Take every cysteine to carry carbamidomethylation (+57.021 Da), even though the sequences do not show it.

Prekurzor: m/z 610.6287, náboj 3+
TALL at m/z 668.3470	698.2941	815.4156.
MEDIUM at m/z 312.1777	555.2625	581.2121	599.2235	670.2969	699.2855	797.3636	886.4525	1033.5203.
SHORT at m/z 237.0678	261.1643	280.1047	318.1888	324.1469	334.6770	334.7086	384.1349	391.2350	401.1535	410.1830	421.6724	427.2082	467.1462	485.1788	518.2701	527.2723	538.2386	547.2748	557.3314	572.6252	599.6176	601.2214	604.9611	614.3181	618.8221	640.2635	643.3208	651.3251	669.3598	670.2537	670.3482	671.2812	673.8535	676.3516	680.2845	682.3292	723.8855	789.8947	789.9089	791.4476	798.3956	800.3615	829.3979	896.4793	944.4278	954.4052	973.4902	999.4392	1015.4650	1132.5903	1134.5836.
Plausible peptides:
* DHMTNVVFAFLQDHR	98%
Modified residues: none | Calculated monoisotopic mass: 1828.8679 Da | Precursor error: -2.0 ppm | Bonds covered: 11 of 14 | Precursor neutral mass: 1828.864 Da | Stretches of unproven order: D1-M3, H14-R15
What each peak is:
- 312.18: y_2
- 334.68: y_5^2
- 384.13: b_3
- 427.21: y_3
- 485.18: b_4
- 538.24: y_4-NH3
- 555.26: y_4
- 581.21: b_5-H2O
- 599.22: b_5
- 651.33: y_5-NH3
- 668.35: y_5
- 670.30: a_6
- 680.28: b_6-H2O
- 698.29: b_6
- 797.36: b_7
- 798.40: y_6-NH3
- 815.42: y_6
- 886.45: y_7
- 944.43: b_8
- 1015.47: b_9
- 1033.52: y_8
- 1132.59: y_9

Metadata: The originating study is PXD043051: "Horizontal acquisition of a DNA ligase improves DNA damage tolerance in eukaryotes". Organism(s): Adineta vaga. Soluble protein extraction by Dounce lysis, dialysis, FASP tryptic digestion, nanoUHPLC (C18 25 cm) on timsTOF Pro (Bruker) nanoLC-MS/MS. Recorded for this sample: material: whole animal soluble protein extract. Cleaved with trypsin. Instrument: timsTOF Pro.